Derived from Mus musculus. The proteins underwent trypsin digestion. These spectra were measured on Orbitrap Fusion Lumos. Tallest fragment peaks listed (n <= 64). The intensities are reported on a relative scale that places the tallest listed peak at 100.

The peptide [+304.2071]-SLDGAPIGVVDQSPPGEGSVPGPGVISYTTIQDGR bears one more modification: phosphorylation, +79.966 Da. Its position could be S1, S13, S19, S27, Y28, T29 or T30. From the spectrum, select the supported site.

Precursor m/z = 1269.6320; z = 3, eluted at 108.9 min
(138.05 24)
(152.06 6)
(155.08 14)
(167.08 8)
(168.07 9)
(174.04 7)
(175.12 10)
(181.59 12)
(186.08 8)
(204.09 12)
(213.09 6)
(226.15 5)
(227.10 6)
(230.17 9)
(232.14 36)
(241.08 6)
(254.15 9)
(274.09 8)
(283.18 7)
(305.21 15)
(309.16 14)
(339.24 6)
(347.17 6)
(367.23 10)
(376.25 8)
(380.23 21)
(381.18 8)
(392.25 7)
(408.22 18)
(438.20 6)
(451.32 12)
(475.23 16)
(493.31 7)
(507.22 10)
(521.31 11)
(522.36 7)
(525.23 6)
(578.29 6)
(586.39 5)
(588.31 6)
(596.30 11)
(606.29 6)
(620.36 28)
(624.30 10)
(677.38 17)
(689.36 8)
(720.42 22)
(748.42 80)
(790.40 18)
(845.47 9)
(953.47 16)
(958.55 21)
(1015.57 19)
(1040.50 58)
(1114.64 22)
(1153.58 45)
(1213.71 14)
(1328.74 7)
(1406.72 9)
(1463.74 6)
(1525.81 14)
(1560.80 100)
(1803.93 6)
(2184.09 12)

S13 accounts for y18 at 1803.93 and y22 at 2184.09, which S19 cannot do. Judged by b3 at 620.36, b5 at 748.42 and b9 at 1114.64, the fit is to S13 and not to S1. ion(s): y9 at 1040.50, y10 at 1153.58 and y15 at 1560.80 | fits: S13 | does not fit: S27. Site assignment: S13 ([+304.2071]-SLDGAPIGVVDQS[+79.9663]PPGEGSVPGPGVISYTTIQDGR).

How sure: 0.99
Peak identities: 175.12 [y1] | 232.14 [y2] | 347.17 [y3] | 475.23 [y4] | 588.31 [y5] | 689.36 [y6] | 790.40 [y7] | 953.47 [y8] | 1040.50 [y9] | 1153.58 [y10] | 1406.72 [y13] | 1463.74 [y14] | 1560.80 [y15] | 1803.93 [y18] | 2184.09 [y22] | 392.25 [b1] | 620.36 [b3] | 677.38 [b4] | 748.42 [b5] | 845.47 [b6] | 958.55 [b7] | 1015.57 [b8] | 1114.64 [b9] | 1213.71 [b10] | 1328.74 [b11] | 1525.81 [b13-H3PO4] | 720.42 [a5] | 155.08 [int PG] | 254.15 [int VPG] | 309.16 [int PGPG] | 367.23 [int PIGV] | 381.18 [int PPGE] | 408.22 [int PGPGV] | 438.20 [int PPGEG] | 521.31 [int PGPGVI] | 525.23 [int PPGEGS] | 305.21 [intact tag]